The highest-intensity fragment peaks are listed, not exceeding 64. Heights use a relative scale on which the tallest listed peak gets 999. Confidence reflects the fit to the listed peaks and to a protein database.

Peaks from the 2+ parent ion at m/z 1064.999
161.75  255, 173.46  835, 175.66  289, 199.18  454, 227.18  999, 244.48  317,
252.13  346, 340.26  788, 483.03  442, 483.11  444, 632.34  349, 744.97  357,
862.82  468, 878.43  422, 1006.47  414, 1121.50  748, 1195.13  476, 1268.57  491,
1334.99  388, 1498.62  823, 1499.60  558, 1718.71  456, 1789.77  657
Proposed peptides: {"LLLAGYDDFN[+0.9840]C[+58.0055]NVWDALK": "85%", "another sequence or form": "15%"}
Protein's organism: Mus musculus; Measured neutral mass: 2127.983 Da
Identified fragments:
161.75  255 <unassigned>, 173.46  835 <unassigned>, 175.66  289 <unassigned>, 199.18  454 <a2>, 227.18  999 <b2>, 244.48  317 <unassigned>,
252.13  346 <unassigned>, 340.26  788 <b3>, 483.03  442 <unassigned>, 483.11  444 <unassigned>, 632.34  349 <y5>, 744.97  357 <unassigned>,
862.82  468 <unassigned>, 878.43  422 <unassigned>, 1006.47  414 <y8>, 1121.50  748 <y9>, 1195.13  476 <unassigned>, 1268.57  491 <y10>,
1334.99  388 <unassigned>, 1498.62  823 <y12>, 1499.60  558 <y12 M+1>, 1718.71  456 <y14>, 1789.77  657 <y15>

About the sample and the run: Organism(s): Mus musculus. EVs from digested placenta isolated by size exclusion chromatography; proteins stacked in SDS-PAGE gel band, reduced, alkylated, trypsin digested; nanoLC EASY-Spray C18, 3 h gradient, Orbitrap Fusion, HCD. Recorded for this sample: material: placental extracellular vesicles; time: embryonic day 10.5; extract: size exclusion chromatography EVs, gel band. The sample was digested using trypsin. The data come from Orbitrap Fusion.